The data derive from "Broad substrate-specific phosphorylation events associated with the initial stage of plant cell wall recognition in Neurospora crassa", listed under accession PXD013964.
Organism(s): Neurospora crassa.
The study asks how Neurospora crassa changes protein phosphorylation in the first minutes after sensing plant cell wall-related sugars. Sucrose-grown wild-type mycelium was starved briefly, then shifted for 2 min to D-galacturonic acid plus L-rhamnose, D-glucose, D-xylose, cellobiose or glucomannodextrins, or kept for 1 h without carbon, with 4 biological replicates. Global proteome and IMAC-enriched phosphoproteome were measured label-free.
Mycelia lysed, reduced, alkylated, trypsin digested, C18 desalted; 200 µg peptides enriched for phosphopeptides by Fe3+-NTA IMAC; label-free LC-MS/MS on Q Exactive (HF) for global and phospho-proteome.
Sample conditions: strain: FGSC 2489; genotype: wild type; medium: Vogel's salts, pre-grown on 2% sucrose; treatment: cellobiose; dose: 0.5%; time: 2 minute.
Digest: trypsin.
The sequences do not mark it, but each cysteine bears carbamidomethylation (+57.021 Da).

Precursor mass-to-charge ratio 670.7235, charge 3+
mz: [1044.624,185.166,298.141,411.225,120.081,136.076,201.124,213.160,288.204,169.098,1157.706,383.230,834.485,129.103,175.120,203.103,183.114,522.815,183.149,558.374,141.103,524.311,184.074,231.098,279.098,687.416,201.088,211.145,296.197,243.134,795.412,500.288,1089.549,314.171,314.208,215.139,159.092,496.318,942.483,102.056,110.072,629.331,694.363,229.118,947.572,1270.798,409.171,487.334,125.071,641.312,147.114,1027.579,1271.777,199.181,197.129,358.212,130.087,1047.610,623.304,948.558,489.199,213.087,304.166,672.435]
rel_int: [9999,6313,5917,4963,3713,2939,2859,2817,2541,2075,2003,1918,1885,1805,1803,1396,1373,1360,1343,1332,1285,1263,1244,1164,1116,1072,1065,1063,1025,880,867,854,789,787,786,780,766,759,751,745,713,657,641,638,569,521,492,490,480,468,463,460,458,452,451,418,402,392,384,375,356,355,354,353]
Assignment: LVTEPAEIIPLFEAALKR
Match probability: 99%
Elemental formula: C94H156N22O26; Mass error: -3.7 ppm; Precursor neutral mass: 2009.149 Da; Order not fixed by the main ion series: L1-V2, E4-E7, A15-K17
Fragment matches: 1044.624 is y9; 185.166 is a2; 298.141 is internal EPA; 411.225 is internal PAEI; 120.081 is imm. F; 201.124 is internal VT; 213.160 is b2; 169.098 is internal PA; 1157.706 is y10; 834.485 is y7; 175.120 is y1; 203.103 is internal TE-CO; 183.114 is internal VT-H2O; 522.815 is y9++; 183.149 is internal IP-CO; 558.374 is y5; 141.103 is internal PA-CO; 524.311 is internal PAEII; 231.098 is internal TE; 687.416 is y6; 201.088 is internal AE; 211.145 is internal IP; 296.197 is b3-H2O; 243.134 is internal EI; 314.171 is internal AEI; 314.208 is b3; 215.139 is internal EI-CO; 102.056 is imm. E; 629.331 is internal PLFEAA; 947.572 is y8; 1270.798 is y11; 487.334 is y4; 358.212 is internal PLF; 213.087 is internal TE-H2O